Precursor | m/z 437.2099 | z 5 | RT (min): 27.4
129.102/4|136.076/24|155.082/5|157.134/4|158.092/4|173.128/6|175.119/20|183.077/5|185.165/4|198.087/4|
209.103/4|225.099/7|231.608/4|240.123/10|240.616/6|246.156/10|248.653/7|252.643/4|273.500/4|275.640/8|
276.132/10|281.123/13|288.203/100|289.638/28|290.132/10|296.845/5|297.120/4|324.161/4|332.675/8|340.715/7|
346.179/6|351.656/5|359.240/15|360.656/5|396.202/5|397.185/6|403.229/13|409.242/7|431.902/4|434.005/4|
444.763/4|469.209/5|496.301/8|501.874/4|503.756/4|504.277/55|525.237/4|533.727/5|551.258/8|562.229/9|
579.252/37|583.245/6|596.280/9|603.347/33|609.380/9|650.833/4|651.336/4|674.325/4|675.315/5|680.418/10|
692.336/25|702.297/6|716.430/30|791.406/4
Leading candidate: unknown
Observed mass: 2181.013 Da

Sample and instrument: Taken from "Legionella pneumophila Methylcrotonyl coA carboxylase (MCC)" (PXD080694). Organisms in this study: Legionella pneumophila subsp. pneumophila and Legionella pneumophila subsp. pneumophila str. Philadelphia 1. Experimental condition: strain: Philadelphia 1 (ATCC 33152); extract: StrepXT affinity purification, SDS-PAGE gel band. Cleaved with trypsin. Run on Orbitrap Exploris 240.